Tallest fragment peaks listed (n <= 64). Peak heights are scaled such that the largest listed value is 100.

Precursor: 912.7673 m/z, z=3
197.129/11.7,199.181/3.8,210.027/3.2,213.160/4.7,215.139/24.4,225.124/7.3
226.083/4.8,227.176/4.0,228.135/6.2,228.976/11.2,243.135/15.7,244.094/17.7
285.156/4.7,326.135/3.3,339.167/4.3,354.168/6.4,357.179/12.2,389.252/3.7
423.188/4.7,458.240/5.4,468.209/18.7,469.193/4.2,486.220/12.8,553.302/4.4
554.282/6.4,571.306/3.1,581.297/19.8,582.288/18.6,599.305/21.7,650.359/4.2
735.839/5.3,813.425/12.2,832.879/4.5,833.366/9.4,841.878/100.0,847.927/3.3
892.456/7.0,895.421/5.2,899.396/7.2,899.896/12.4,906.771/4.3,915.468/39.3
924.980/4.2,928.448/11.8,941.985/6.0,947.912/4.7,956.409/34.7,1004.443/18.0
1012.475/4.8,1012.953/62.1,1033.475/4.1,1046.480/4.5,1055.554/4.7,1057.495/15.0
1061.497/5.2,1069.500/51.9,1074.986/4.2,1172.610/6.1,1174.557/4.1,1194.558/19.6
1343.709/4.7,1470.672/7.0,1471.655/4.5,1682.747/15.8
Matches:
1) EIENLILNDPDFQ[+0.9840]HEDYNFLTR (prob. 0.95)
Mods: deamidation on Q13
Calculated mass: 2735.2715 Da
Precursor neutral mass: 2735.280 Da
Residues whose order the peaks leave open: E1-I2, E3-N4, P10-D11, F12-Q13, N18-F19, L20-R22
Peak labels: 389.252 is y3; 650.359 is y5; 813.425 is y6; 928.448 is y7; 1057.495 is y8; 1194.558 is y9; 1470.672 is y11; 735.839 is y11++; 1682.747 is y13; 841.878 is y13++; 899.396 is y14++; 956.409 is y15++; 1012.953 is y16++; 1069.500 is y17++; 243.135 is b2; 486.220 is b4; 599.305 is b5; 832.879 is y13-H2O++; 833.366 is y13-NH3++; 1004.443 is y16-NH3++; 1174.557 is y19-NH3++; 225.124 is b2-H2O; 354.168 is b3-H2O; 468.209 is b4-H2O; 469.193 is b4-NH3; 581.297 is b5-H2O; 215.139 is a2; 571.306 is a5; 906.771 is prec-H2O+++; 199.181 is internal LI-CO; 226.083 is internal EN-H2O; 227.176 is internal LI; 228.135 is internal NL; 244.094 is internal EN; 339.167 is internal IEN-H2O; 357.179 is internal IEN; 899.896 is y14++ iso1

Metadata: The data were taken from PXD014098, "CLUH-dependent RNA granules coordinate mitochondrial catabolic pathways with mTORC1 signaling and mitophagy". Organism: Mus musculus. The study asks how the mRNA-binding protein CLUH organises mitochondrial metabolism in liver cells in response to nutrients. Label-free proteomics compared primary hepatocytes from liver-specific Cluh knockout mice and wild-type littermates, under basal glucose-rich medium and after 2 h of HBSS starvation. The sample: material: primary hepatocytes; genotype: liver-specific Cluh knockout. The proteins underwent trypsin digestion. Note that the data were acquired on Q Exactive with HCD fragmentation.